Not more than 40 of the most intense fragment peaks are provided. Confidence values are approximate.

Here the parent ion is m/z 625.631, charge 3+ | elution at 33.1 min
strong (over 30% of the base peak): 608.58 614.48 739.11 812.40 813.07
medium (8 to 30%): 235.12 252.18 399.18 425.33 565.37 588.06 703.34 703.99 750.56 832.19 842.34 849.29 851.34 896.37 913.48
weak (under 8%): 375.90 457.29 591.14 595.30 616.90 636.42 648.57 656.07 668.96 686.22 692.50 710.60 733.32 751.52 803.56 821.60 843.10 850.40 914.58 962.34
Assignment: NHFASEYIYNAFKDR
How sure: 99%
Modifications: none; Chemical formula: C86H119N23O25; Explained intensity: 57%; Bond coverage: 10 of 14; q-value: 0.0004; Protein: Aldehyde-alcohol dehydrogenase (adhE, A0A136WFY6); Protein positions: 85-99; Taxon: Anaerotignum neopropionicum
Explained peaks:
- 565.37: y4
- 636.42: y5
- 750.56: y6
- 375.90: y6 2+
- 913.48: y7
- 457.29: y7 2+
- 595.30: y9 2+
- 703.34: y11 2+
- 739.11: y12 2+
- 812.40: y13 2+
- 252.18: b2
- 399.18: b3
- 686.22: b6
- 849.29: b7
- 425.33: b7 2+
- 962.34: b8
- 656.07: b11 2+
- 851.34: b14 2+
- 733.32: y6-NH3
- 803.56: y13-H2O 2+
- 235.12: b2-NH3
- 842.34: b14-H2O 2+ or b14-NH3 2+
- 751.52: y6 M+1
- 850.40: b7 M+1
- 914.58: y7 M+1

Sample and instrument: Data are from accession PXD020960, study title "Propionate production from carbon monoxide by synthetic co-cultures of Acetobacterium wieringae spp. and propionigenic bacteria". Species in the dataset: Acetobacterium wieringae and Anaerotignum neopropionicum DSM 3847. Recorded for this sample: strain: Acetobacterium wieringae strain JM + Anaerotignum neopropionicum DSM 3847; material: cell pellet; treatment: carbon monoxide with 20 mM acetate; medium: basal medium with 1 mM formate, 0.1 g/L yeast extract, 20 mM acetate, CO/N2/CO2 (50:30:20) headspace; time: day 15; extract: SDS lysate, in-gel trypsin digest; fraction: gel slice 1. Digested with trypsin. These are CID spectra acquired on LTQ Orbitrap. Fragments were measured at unit resolution, so match them within 0.5 m/z.